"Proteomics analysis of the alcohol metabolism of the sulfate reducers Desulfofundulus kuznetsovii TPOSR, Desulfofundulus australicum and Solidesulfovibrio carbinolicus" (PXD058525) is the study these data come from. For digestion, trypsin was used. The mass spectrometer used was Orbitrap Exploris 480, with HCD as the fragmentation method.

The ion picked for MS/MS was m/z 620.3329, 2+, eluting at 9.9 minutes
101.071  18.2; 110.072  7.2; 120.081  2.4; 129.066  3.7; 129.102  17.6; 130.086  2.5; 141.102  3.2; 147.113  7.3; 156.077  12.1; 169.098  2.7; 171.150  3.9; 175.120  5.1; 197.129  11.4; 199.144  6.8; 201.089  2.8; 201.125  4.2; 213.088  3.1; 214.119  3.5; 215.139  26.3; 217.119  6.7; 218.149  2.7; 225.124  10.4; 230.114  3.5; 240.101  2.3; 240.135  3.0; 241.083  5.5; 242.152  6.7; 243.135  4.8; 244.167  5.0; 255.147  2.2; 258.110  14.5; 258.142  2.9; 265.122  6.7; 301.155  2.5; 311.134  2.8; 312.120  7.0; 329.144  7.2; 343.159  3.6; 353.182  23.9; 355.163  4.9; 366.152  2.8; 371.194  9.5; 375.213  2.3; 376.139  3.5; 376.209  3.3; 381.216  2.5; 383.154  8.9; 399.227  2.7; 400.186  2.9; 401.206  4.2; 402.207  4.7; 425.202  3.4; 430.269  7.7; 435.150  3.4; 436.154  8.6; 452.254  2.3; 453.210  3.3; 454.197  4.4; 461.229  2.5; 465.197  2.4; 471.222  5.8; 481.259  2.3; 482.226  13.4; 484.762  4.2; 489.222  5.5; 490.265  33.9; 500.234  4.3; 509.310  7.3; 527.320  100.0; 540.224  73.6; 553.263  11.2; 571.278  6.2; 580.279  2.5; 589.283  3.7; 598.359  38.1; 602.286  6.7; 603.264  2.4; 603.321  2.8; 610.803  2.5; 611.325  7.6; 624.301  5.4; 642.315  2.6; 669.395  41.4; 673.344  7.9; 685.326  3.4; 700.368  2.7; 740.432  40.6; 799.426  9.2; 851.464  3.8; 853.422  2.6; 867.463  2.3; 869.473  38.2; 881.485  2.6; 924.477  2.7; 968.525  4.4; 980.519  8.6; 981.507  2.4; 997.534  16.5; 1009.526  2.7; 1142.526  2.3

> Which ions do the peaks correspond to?
147.113 is y1; 430.269 is y4; 527.320 is y5; 598.359 is y6; 669.395 is y7; 740.432 is y8; 869.473 is y9; 997.534 is y10; 243.135 is b2; 371.194 is b3; 500.234 is b4; 571.278 is b5; 642.315 is b6; 129.102 is y1-18; 130.086 is y1-17; 509.310 is y5-18; 851.464 is y9-18; 980.519 is y10-17; 490.265 is y10-18^2+; 225.124 is b2-18; 353.182 is b3-18; 482.226 is b4-18; 553.263 is b5-18; 624.301 is b6-18; 215.139 is a2; 611.325 is p-18^2+; 141.102 is int(AP-28); 169.098 is int(AP); 201.089 is int(EA); 214.119 is int(AAA); 230.114 is int(QE-28); 240.101 is int(QE-18); 240.135 is int(AAP); 242.152 is int(IQ); 258.110 is int(QE); 311.134 is int(QEA-18); 329.144 is int(QEA); 381.216 is int(PPSV); 400.186 is int(QEAA); 101.071 is immonium Q

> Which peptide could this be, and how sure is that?
EIQEAAAPPSVK
Probability: 0.99

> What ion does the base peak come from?
m/z 527.320 corresponds to y5, i.e. the last 5 residues (PPSVK), charge 1+.

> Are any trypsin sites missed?
None.

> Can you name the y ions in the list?
y1, y4, y5, y6, y7, y8, y9 and y10.